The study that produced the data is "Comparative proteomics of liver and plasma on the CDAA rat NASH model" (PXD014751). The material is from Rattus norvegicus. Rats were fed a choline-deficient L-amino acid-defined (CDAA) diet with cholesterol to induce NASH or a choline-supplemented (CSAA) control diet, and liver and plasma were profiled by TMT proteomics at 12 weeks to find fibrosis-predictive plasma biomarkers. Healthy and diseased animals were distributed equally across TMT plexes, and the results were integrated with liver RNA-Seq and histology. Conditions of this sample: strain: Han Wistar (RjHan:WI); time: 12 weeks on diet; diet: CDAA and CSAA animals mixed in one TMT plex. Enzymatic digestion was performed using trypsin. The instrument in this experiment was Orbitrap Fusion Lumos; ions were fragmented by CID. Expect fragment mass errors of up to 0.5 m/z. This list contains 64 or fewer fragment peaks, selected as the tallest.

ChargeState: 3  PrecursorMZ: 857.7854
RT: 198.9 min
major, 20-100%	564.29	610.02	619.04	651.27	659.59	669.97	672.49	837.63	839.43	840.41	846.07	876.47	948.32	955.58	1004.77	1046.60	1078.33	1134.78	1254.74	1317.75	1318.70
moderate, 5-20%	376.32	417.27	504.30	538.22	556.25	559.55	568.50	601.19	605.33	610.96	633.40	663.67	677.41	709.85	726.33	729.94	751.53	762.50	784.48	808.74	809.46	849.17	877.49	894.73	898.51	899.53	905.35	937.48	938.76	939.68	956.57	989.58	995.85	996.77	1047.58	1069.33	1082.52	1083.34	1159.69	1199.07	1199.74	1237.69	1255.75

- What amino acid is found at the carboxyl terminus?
  Arginine, i.e. R.

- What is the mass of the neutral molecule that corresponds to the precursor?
  2570.334 Da, found by subtracting 1.00728 from the m/z and multiplying the difference by 3.

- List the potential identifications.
  (+229.16)-IIAEGANGPTTPEADK(+100.02)IFLER, 0.90

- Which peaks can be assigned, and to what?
  619.04 = b11-H2O++; 1317.75 = y10; 659.59 = y10++; 1004.77 = b17++; 1318.70 = y10 M+1; 1254.74 = b11; 564.29 = y4; 1078.33 = b18++; 955.58 = b8; 837.63 = y14++; 1134.78 = b19++; 948.32 = b16++; 751.53 = y12-H2O++; 898.51 = b7; 1255.75 = b11 M+1; 417.27 = y3; 784.48 = b6; 677.41 = y5; 1069.33 = b18-H2O++; 709.85 = y11++; 568.50 = b10-H2O++; 956.57 = b8 M+1; 1237.69 = b11-NH3; 1199.07 = b20++; 899.53 = b7 M+1; 905.35 = y6; 894.73 = y15++; 937.48 = b8-H2O

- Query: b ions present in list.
  b6, b7, b8, b11, b16, b17, b18, b19 and b20.

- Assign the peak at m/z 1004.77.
  m/z 1004.77 corresponds to b17++, i.e. the first 17 residues (IIAEGANGPTTPEADKI), charge 2+.